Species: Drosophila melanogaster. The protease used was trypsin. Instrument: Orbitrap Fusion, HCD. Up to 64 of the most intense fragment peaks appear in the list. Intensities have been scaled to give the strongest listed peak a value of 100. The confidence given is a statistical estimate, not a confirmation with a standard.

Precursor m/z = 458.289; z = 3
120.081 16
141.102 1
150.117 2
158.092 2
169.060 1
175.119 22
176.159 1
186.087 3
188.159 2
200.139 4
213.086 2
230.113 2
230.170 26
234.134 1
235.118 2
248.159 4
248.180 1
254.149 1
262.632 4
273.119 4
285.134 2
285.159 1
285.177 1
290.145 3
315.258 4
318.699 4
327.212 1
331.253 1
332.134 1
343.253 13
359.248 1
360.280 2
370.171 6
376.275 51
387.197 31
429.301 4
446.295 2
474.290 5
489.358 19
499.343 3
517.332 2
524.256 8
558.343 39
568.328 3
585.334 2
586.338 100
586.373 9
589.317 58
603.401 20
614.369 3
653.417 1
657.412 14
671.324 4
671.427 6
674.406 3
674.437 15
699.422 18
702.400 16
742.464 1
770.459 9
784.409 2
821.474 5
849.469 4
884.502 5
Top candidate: (+229.16)-LNEIANLK(+229.16)
Confidence: 0.99
Calculated monoisotopic mass: 1371.8491 Da | Matched intensity: 60% | Cleavages seen: 6 of 7 | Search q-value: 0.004 | Protein match: RH45712p (dokb, Q9VU75) | Position in protein: 121-128 | Order not fixed by the main ion series: N2-E3
Identified fragments: y1 = 376.28, y2 = 489.36, y3 = 603.40, y4 = 674.44, b1 = 343.25, b3 = 586.34, b4 = 699.42, b5 = 770.46, b6 = 884.50, y1-NH3 = 359.25, y3-NH3 = 586.37, y4-NH3 = 657.41, b3-H2O = 568.33, a1 = 315.26, a2 = 429.30, a3 = 558.34, a4 = 671.43, a5 = 742.46, internal AN-CO = 158.09, internal AN = 186.09, cleaved tag = 230.17